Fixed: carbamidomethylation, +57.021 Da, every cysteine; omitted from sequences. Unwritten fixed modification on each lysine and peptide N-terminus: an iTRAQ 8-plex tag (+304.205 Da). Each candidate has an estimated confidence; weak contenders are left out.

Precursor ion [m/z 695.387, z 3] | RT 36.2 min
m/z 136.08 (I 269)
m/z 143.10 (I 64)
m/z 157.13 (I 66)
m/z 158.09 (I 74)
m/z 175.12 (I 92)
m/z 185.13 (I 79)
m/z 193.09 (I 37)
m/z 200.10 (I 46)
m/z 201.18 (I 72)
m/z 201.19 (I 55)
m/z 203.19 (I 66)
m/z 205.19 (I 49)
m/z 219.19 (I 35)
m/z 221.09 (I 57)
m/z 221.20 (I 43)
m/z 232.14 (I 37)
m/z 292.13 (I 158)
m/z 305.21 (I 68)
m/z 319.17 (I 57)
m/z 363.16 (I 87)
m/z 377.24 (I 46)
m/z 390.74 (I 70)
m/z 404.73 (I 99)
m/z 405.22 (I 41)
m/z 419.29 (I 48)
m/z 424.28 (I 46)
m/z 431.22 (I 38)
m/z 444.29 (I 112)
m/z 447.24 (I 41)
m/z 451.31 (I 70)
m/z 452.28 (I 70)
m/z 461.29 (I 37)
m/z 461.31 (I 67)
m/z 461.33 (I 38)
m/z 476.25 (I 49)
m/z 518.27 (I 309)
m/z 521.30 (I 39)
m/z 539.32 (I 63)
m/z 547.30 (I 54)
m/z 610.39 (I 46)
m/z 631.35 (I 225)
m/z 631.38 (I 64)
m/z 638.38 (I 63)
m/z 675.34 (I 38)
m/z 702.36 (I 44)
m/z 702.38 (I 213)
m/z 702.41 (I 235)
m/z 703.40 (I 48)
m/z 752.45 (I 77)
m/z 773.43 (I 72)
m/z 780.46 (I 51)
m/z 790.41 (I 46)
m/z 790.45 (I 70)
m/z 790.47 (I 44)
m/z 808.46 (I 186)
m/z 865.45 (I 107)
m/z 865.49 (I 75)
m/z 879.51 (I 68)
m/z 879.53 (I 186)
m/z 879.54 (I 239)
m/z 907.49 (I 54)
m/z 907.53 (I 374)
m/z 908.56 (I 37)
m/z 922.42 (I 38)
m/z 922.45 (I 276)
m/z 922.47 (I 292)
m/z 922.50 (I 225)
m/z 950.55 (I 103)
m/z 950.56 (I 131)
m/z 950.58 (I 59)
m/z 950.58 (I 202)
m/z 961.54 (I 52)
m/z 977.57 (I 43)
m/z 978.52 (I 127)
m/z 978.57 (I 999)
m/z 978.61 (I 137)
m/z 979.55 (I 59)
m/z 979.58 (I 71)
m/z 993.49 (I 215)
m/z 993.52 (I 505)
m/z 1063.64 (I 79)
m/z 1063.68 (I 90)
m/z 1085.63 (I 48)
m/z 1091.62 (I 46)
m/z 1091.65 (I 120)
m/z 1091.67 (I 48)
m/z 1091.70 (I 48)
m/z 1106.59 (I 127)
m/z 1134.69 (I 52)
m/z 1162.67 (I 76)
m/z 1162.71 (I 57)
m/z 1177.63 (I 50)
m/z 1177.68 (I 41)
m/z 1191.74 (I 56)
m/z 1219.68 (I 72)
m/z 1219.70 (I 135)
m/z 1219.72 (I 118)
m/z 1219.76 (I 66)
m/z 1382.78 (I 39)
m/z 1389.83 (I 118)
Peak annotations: 136.08 -> imm Y, 157.13 -> AI-CO internal, 158.09 -> y1-NH3, 175.12 -> y1, 185.13 -> AI internal, 221.09 -> GY internal, 232.14 -> y2, 292.13 -> AGY internal, 319.17 -> y3, 363.16 -> AGYA internal, 404.73 -> b4++, 461.31 -> b1, 518.27 -> y5, 631.35 -> y6, 702.38 -> y7, 790.45 -> b4-H2O, 808.46 -> b4, 865.45 -> y8, 879.53 -> a5, 907.53 -> b5, 922.47 -> y9, 961.54 -> b6-NH3, 978.57 -> b6, 993.52 -> y10, 1091.65 -> b7, 1106.59 -> y11, 1134.69 -> a8, 1162.67 -> b8, 1177.63 -> y12, 1219.70 -> b9, 1382.78 -> b10
Possible peptides:
#1 RPYSVAIAGYALAQSGR, probability 0.99
Modified residues: only the fixed ones
Chemical formula: C86[13C]7H150N27[15N]O26
Monoisotopic mass: 2083.1481 Da
Species: Felis catus
Measured neutral mass: 2083.139 Da

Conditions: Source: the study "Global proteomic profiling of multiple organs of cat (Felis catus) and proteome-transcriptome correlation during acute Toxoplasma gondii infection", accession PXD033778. The sample derives from Felis catus. Sample conditions: time: 7 days post-infection. Protein cleavage by trypsin. Tandem mass spectra were obtained on TripleTOF 5600.